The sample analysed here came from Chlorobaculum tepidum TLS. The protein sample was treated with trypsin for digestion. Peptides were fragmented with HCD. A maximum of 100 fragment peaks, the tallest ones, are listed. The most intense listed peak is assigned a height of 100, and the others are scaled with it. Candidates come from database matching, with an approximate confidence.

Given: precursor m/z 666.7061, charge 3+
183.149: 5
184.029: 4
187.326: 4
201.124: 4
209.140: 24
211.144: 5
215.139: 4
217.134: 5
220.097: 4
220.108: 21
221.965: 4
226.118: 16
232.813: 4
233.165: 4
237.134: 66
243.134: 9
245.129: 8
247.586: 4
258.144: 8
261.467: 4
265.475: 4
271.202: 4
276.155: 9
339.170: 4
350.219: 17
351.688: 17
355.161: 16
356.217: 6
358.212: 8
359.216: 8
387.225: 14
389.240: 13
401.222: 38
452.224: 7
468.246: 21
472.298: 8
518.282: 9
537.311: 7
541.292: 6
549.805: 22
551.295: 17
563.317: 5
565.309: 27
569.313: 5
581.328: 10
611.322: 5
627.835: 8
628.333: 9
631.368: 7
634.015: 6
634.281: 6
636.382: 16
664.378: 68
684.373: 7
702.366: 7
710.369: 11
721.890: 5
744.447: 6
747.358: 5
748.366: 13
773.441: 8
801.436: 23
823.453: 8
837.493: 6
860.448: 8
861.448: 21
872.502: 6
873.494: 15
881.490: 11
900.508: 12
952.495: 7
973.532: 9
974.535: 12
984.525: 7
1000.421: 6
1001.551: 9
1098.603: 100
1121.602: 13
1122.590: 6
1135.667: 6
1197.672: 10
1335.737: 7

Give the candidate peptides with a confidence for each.
VHLSNIHVPQEILELEK (confidence 0.99)

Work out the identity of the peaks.
1098.603 y_9; 664.378 b_6; 237.134 b_2; 401.222 b_7²⁺; 209.140 a_2; 801.436 b_7; 549.805 y_9²⁺; 468.246 int(PQEI); 551.295 b_5; 350.219 b_3; 355.161 int(PQE); 636.382 a_6; 226.118 int(PQ); 873.494 y_7; 389.240 y_3; 900.508 b_8; 710.369 int(PQEILE); 881.490 y_15²⁺; 581.328 int(PQEIL); 1197.672 y_10; 243.134 int(EI); 1001.551 y_8; 518.282 y_4; 276.155 y_2; 628.333 b_11²⁺ M+1; 258.144 y_2-H2O; 627.835 b_11²⁺; 773.441 a_7; 631.368 y_5; 684.373 b_12²⁺; 984.525 y_8-NH3; 452.224 int(HLSN); 541.292 y_9-NH3²⁺; 744.447 y_6; 356.217 int(EIL); 563.317 b_10²⁺; 201.124 int(LS); 215.139 int(EI-CO)

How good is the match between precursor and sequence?
Calculated m/z 666.7055 implies an error of +0.9 ppm.

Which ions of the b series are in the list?
b2, b3, b5, b6, b7, b8, b10, b11 and b12.